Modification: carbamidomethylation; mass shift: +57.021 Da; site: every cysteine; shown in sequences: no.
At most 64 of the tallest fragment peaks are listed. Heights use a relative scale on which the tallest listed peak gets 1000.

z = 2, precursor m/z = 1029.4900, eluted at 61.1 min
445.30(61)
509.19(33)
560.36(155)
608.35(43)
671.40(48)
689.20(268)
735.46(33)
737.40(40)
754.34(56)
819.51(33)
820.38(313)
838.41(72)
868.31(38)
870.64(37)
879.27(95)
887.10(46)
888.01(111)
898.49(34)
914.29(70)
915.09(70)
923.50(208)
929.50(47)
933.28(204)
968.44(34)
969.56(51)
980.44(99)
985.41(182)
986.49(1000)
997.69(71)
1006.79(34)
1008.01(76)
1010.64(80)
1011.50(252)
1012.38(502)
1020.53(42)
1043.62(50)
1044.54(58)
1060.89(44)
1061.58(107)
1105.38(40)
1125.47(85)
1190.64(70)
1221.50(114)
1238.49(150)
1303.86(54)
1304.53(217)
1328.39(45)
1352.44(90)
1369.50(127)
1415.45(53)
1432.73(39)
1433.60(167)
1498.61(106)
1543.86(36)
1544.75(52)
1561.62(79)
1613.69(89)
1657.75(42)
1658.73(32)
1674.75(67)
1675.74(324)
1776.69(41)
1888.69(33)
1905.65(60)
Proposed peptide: VLAVNQENEQLMEDYEK[Label:13C(6)]
Chance of being right: 0.99
Modifications: a heavy SILAC label on K17
Mass error: -3.1 ppm
Intensity explained: 54%
Cleavages seen: 15 of 16
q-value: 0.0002
Protein: Alpha-actinin-1 (Actn1, Q7TPR4)
Position in protein: 265-281
Taxon: Mus musculus
Fragment annotation: y13 (1675.74), y6 (820.38), y5 (689.20), y10 (1304.53), y15++ (923.50), y7 (933.28), y11 (1433.60), y4 (560.36), b11 (1238.49), b12 (1369.50), b11-NH3 (1221.50), y14++ (888.01), y8 (1061.58), b13 (1498.61), b9-NH3 (980.44), b12-NH3 (1352.44), b14 (1613.69), b10 (1125.47), y12 (1561.62), y13++ (838.41), y9 (1190.64), y3 (445.30), b16 (1905.65), y8-NH3 (1044.54), b7 (754.34), y11-H2O (1415.45), y8-H2O (1043.62), b6-NH3 (608.35), prec-H2O++ (1020.53), y13-H2O (1657.75), b15 (1776.69), b7-NH3 (737.40), b8 (868.31), b16-NH3 (1888.69)

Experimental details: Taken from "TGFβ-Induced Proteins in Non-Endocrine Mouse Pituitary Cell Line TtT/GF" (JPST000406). The sample material stems from Mus musculus. The sample: strain: TtT/GF; material: cultured cells; silac mix: vehicle (light) and SB431542 TGFβ receptor I inhibitor (heavy); fraction: fraction 1. Cleaved with trypsin. Instrument of acquisition: LTQ Orbitrap. The fragment scans are low resolution (about ±0.5 m/z).